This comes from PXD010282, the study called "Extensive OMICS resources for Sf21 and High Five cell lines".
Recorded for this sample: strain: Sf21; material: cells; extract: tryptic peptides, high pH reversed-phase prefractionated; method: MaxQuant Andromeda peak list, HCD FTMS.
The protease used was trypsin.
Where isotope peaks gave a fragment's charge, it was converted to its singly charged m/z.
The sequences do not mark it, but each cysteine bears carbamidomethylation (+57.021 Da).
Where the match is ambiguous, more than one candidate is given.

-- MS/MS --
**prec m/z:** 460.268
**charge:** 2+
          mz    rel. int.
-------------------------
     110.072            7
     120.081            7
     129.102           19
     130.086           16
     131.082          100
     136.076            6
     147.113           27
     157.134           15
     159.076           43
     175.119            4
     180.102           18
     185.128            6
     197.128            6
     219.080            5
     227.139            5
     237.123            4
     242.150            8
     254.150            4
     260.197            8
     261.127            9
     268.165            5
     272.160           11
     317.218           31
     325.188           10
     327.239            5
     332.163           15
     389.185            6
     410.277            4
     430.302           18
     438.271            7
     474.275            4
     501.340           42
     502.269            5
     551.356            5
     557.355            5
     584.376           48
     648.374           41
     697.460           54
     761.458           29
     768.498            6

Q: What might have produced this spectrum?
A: {"SALM(ox)ALGLK": 0.99}

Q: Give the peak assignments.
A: y1-H2O 129.10; y1-NH3 130.09; a2 131.08; y1 147.11; internal AL-CO 157.13; b2 159.08; internal AL 185.13; internal M(ox)A 219.08; internal ALG 242.15; b3-H2O 254.15; y2 260.20; internal LM(ox) 261.13; b3 272.16; y3 317.22; internal ALM(ox) 332.16; internal M(ox)ALG 389.19; y4 430.30; y5 501.34; y6-CH4SO 584.38; y6 648.37; y7-CH4SO 697.46; y7 761.46; y8-CH4SO 768.50

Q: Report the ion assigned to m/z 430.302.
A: m/z 430.302: y4, the last 4 residues (LGLK), charge 1+.